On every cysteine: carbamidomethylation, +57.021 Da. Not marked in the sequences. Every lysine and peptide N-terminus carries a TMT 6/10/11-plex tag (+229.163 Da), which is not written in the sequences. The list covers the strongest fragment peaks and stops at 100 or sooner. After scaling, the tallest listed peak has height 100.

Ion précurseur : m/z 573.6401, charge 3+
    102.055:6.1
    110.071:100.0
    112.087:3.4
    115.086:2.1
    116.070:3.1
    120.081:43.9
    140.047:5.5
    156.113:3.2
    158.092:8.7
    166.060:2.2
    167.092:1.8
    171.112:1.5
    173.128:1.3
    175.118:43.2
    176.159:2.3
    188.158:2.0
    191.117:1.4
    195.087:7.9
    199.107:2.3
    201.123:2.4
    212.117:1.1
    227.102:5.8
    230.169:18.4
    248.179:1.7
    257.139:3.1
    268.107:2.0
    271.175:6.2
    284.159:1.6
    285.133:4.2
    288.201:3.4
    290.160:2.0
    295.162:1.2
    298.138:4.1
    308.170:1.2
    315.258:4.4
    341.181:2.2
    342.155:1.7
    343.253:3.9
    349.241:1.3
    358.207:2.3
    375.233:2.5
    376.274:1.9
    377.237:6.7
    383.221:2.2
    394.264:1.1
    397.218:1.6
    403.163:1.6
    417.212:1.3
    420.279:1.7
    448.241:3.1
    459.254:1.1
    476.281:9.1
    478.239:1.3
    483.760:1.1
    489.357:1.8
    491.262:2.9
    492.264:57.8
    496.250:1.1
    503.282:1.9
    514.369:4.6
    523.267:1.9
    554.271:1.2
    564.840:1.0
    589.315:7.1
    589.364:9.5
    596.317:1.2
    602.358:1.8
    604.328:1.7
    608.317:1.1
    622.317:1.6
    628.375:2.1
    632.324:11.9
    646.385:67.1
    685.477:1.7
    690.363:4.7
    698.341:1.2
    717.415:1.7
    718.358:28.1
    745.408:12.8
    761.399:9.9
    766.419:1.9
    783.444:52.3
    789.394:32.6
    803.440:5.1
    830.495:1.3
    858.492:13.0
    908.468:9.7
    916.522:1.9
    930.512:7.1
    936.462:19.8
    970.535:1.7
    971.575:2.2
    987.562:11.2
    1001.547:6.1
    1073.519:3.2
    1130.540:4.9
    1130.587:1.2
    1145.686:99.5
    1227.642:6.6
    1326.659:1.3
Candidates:
  FDPEAFHGLTSLR - high, 99%
Mods: only the fixed ones
Chemical formula: C76[13C]4H120N19[15N]O22
Theoretical neutral mass: 1717.8991 Da
Share of listed intensity explained: 72%
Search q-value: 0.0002
Protein match: Cell adhesion molecule-related/down-regulated by oncogenes (V9GVF2)
Residues: 121-133
Neutral mass: 1717.898 Da
Peaks accounted for: immonium E = 102.055, immonium H = 110.071, immonium R-NH3 = 112.087, immonium F = 120.081, y1-NH3 = 158.092, internal HG-CO = 167.092, internal GL = 171.112, internal SL-CO = 173.128, y1 = 175.118, internal HG = 195.087, internal PE-CO = 199.107, internal SL = 201.123, internal PE = 227.102, cleaved tag = 230.169, internal FH-CO = 257.139, y2-NH3 = 271.175, internal FH = 285.133, y2 = 288.201, internal PEA = 298.138, internal HGL = 308.170, internal FHG = 342.155, a1 = 349.241, y3-NH3 = 358.207, y3 = 375.233, b1 = 377.237, y7-H2O++ = 383.221, y4-NH3 = 459.254, y4 = 476.281, b2 = 492.264, b3 = 589.315, y5 = 589.364, b9++ = 622.317, y6-H2O = 628.375, y6 = 646.385, a4 = 690.363, b4 = 718.358, a5 = 761.399, y7-NH3 = 766.419, y7 = 783.444, b5 = 789.394, a6 = 908.468, y8 = 930.512, b6 = 936.462, y9 = 1001.547, b7 = 1073.519, b8 = 1130.540, y10 = 1130.587, y11 = 1227.642, b10-H2O = 1326.659

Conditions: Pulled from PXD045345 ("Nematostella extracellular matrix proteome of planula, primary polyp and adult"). The sample was sourced from Nematostella vectensis. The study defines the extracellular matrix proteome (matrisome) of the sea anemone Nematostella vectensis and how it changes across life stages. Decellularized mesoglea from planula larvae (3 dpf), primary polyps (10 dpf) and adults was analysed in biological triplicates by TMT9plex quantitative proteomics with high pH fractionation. Protease: trypsin. Data acquired on Q Exactive.